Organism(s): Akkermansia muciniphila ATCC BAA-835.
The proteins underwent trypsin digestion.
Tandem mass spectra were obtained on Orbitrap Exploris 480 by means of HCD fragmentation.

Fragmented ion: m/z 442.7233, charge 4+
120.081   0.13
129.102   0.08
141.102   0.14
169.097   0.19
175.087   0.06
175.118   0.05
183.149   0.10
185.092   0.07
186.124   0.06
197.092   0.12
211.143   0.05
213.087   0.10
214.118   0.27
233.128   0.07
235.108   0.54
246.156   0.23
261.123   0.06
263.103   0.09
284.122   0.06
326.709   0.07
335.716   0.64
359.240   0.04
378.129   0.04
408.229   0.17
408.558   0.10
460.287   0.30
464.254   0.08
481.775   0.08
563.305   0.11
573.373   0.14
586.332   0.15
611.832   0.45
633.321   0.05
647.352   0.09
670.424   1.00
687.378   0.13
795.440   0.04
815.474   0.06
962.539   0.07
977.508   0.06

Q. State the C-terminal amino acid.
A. Residue: arginine (R).

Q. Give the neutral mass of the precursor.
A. 1766.864 Da, which is the difference m/z − 1.00728 multiplied by 4.

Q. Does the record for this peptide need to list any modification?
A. No, there is none to report.

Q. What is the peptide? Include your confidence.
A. DFDPAPYFKTPKDAR
Confidence: 99%
Competing matches: none found

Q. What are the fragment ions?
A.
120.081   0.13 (immonium F)
129.102   0.08 (none)
141.102   0.14 (none)
169.097   0.19 (none)
175.087   0.06 (none)
175.118   0.05 (y1)
183.149   0.10 (none)
185.092   0.07 (none)
186.124   0.06 (none)
197.092   0.12 (none)
211.143   0.05 (none)
213.087   0.10 (none)
214.118   0.27 (none)
233.128   0.07 (none)
235.108   0.54 (a2)
246.156   0.23 (y2)
261.123   0.06 (none)
263.103   0.09 (b2)
284.122   0.06 (int. DPA)
326.709   0.07 (none)
335.716   0.64 (none)
359.240   0.04 (none)
378.129   0.04 (b3)
408.229   0.17 (none)
408.558   0.10 (none)
460.287   0.30 (none)
464.254   0.08 (y12^3+)
481.775   0.08 (y8^2+)
563.305   0.11 (y9^2+)
573.373   0.14 (none)
586.332   0.15 (y5)
611.832   0.45 (y10^2+)
633.321   0.05 (none)
647.352   0.09 (y11^2+)
670.424   1.00 (none)
687.378   0.13 (y6)
795.440   0.04 (none)
815.474   0.06 (y7)
962.539   0.07 (y8)
977.508   0.06 (none)
Apparently also in the isolation window: VNPLTALR (2+, m/z 442.27): b2 at 214.12, y3 at 359.24, y4 at 460.29, y5 at 573.37, y6 at 670.42